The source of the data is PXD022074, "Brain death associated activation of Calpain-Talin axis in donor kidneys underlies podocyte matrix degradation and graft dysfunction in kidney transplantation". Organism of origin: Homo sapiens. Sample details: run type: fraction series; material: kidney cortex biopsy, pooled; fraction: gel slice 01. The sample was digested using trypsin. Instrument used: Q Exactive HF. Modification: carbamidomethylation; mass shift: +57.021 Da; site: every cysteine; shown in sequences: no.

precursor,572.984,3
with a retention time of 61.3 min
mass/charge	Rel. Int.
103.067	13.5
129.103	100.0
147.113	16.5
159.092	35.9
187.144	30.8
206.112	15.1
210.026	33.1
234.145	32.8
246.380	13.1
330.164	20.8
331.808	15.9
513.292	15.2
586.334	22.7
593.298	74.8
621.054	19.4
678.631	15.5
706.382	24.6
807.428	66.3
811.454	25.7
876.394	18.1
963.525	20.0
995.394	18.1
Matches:
- TKLGWPAGVTLDMISK 99%
PTMs: none; Monoisotopic mass: 1715.9280 Da; Bonds covered: 8 of 15; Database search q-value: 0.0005; Protein: Low-density lipoprotein receptor-related protein 2 (LRP2, P98164); Protein positions: 554-569; Protein's organism: Homo sapiens; Precursor neutral mass: 1715.930 Da; Stretches of unproven order: T1-W5, P6-A7, D12-I14
Annotated peaks:
129.103	y(1)-H2O
147.113	y(1)
159.092	immonium W
234.145	y(2)
330.164	internal-TLD
586.334	b(5)
593.298	y(5)
706.382	y(6)
807.428	y(7)
811.454	b(8)
963.525	y(9)